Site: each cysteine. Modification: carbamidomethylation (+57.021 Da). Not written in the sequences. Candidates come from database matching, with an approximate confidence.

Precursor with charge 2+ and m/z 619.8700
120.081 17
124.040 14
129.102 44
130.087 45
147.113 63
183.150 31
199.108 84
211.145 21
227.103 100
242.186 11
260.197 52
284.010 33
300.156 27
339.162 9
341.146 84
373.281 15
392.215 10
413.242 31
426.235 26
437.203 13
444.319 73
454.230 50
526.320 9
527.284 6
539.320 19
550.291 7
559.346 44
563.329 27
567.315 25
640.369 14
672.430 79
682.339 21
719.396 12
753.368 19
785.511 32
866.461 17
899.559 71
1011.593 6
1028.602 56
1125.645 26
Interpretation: IPENLIDALLK
Estimated probability: 99%
PTMs: none
Chemical formula: C57H99N13O17
Share of listed intensity explained: 89%
Bond coverage: 10 of 10
Protein match: Succinyl-CoA:3-ketoacid coenzyme A transferase 1, mitochondrial (OXCT1, P55809)
Position in protein: 69-79
Organism: Homo sapiens
Order not shown by the fragments: none
Peak labels: y(1) +K 147.113, y(2) +L 260.197, y(3) +L 373.281, y(4) +A 444.319, y(5) +D 559.346, y(6) +I 672.430, y(7) +L 785.511, y(8) +N 899.559, y(9) +E 1028.602, y(10) +P 1125.645, y(10) 2+ 563.329, b(2) +IP 211.145, b(4) +EN 454.230, b(5) +L 567.315, b(8) +IDA 866.461, y(1)-H2O 129.102, y(1)-NH3 130.087, y(2)-H2O 242.186, b(4)-NH3 437.203, b(5)-NH3 550.291, a(2) 183.150, a(4) 426.235, a(5) 539.320, internal PE-CO 199.108, internal PE 227.103, internal IDA 300.156, internal PEN 341.146, internal LIDA 413.242, internal PENLID 682.339

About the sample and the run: The analysed material came from Homo sapiens. Fragmentation: HCD.